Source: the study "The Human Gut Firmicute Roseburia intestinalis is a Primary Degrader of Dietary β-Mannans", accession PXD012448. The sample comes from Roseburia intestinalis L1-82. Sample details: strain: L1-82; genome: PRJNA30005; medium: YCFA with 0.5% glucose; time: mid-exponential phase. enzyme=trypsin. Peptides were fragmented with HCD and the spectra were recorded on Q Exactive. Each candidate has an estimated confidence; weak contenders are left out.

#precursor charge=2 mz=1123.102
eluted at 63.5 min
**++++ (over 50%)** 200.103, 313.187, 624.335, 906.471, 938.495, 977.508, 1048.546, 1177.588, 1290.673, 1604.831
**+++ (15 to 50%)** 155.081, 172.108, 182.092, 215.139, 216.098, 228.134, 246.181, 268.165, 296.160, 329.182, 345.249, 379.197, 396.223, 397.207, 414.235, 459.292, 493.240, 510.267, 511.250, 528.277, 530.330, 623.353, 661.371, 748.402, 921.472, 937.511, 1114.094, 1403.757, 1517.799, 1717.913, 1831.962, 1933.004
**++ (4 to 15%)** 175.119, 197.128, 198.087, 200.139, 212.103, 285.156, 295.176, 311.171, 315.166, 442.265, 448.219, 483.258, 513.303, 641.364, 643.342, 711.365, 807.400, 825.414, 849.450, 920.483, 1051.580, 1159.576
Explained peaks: 246.181 [y2], 345.249 [y3], 459.292 [y4], 530.330 [y5], 661.371 [y6], 748.402 [y7], 849.450 [y8], 906.471 [y9], 977.508 [y10], 1048.546 [y11], 1177.588 [y12], 1290.673 [y13], 1403.757 [y14], 1517.799 [y15], 1604.831 [y16], 1717.913 [y17], 1831.962 [y18], 1933.004 [y19], 200.103 [b2], 313.187 [b3], 414.235 [b4], 528.277 [b5], 641.364 [b6], 442.265 [y4-NH3], 513.303 [y5-NH3], 1159.576 [y12-H2O], 182.092 [b2-H2O], 295.176 [b3-H2O], 296.160 [b3-NH3], 396.223 [b4-H2O], 397.207 [b4-NH3], 510.267 [b5-H2O], 511.250 [b5-NH3], 623.353 [b6-H2O], 624.335 [b6-NH3], 711.365 [b7-NH3], 825.414 [b8-NH3], 937.511 [b9-H2O], 938.495 [b9-NH3], 1051.580 [b10-NH3], 172.108 [a2], 1114.094 [precursor-H2O^2+], 197.128 [internal-LT-H2O], 198.087 [internal-TN-H2O], 200.139 [internal-NL-CO], 215.139 [internal-LT], 216.098 [internal-TN], 228.134 [internal-NL], 285.156 [internal-ANV], 311.171 [internal-LTN-H2O], 315.166 [internal-NLS], 329.182 [internal-LTN]
ID: QALTNLSNLLEAAGTSMANVVK
Match probability: 0.99
Elemental formula: C95H165N27O33S; Theoretical neutral mass: 2244.1784 Da; Cleavages seen: 19 of 21; Protein match: Putative endoribonuclease L-PSP (RIL182_00607, C7G5B3); Measured neutral mass: 2244.189 Da; Residues whose order the peaks leave open: Q1-A2, V21-K22